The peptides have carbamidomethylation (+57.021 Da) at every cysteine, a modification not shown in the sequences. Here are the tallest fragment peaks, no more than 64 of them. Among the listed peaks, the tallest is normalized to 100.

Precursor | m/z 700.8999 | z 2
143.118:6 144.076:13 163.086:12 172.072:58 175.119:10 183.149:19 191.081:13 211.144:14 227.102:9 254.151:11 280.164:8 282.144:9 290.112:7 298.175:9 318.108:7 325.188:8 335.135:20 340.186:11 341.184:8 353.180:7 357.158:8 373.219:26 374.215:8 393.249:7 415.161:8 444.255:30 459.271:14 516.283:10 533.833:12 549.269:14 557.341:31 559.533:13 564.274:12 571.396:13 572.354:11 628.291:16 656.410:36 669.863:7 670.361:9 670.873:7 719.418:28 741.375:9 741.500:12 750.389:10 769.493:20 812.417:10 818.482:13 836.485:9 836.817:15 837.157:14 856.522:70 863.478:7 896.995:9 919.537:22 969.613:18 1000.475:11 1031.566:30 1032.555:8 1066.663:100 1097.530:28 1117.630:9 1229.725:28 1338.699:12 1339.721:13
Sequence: (+43.01)-QYPISLVLAPTR 99%
PTMs: carbamylation on the N-terminus
Molecular formula: C64H105N17O18
Calculated mass: 1399.7823 Da
Matched intensity: 51%
Observed mass: 1399.785 Da
Fragment matches:
ion	m/z
a1	144.076
b1	172.072
y1	175.119
internal PI-CO	183.149
internal PI	211.144
internal PIS-H2O	280.164
internal PIS	298.175
b2-NH3	318.108
b2	335.135
y3	373.219
b3-NH3	415.161
y4	444.255
y10++	533.833
y5	557.341
y6	656.410
y7	769.493
y8	856.522
y9	969.613
y10	1066.663
y11	1229.725

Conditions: Sample organism: Homo sapiens. The sample: strain: NB4; material: cells; medium: RPMI-1640; method: label-free nanoLC-MS/MS, Q Exactive, Top10 HCD. Protein digestion was performed with trypsin. Precursors were fragmented using HCD.